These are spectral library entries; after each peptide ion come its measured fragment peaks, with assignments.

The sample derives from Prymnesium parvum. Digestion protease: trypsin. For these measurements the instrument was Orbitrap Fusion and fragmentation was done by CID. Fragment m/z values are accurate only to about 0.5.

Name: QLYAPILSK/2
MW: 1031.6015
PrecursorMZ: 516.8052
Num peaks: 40
214.2 19 a2
242.2 18 b2
263.1 130
285.2 32
300.2 19
313.2 31
328.2 36
343.7 30
344.2 17
347.2 18 y3
388.2 87 b3-NH3
396.2 29
426.3 28
428.3 28
429.3 21
431.2 24
443.3 25 y4-NH3
446.2 20
459.2 226 b4-NH3
472.2 38
476.2 40 b4
494.3 38
507.3 44
507.9 999 prec-H2O^2
510.1 27
510.5 49
527.4 21
539.3 21 y5-H2O
556.3 24 b5-NH3
557.4 370 y5
607.3 35
628.3 23 y6
628.6 21
669.4 16 b6-NH3
686.4 71 b6
687.4 28 b6 13C
720.4 96
733.4 46
791.5 67 y7
819.5 20
Chance of being right: 0.99

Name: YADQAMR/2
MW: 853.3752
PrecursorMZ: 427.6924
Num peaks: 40
136.1 245
162.1 38
173.2 93
175.1 66 y1
201.1 108
207.1 486 a2
235.1 460 b2
249.1 49
277.3 41
306.1 101 y2
327.2 62
327.8 43
350.2 89 b3
369.3 51
377.2 157 y3
406.1 35
409.3 78
409.8 50
418.2 270
418.7 241 prec-H2O^2
419.2 103
421.2 121
421.6 66
478.2 57 b4
497.3 41
505.2 93 y4
531.4 35 b5-H2O
540.3 92
540.8 153
549.3 34 b5
555.3 42
556.3 168
583.8 228
584.4 180
589.3 53
619.4 154
620.3 999 y5
620.9 38
653.5 43
691.4 163 y6
Chance of being right: 0.99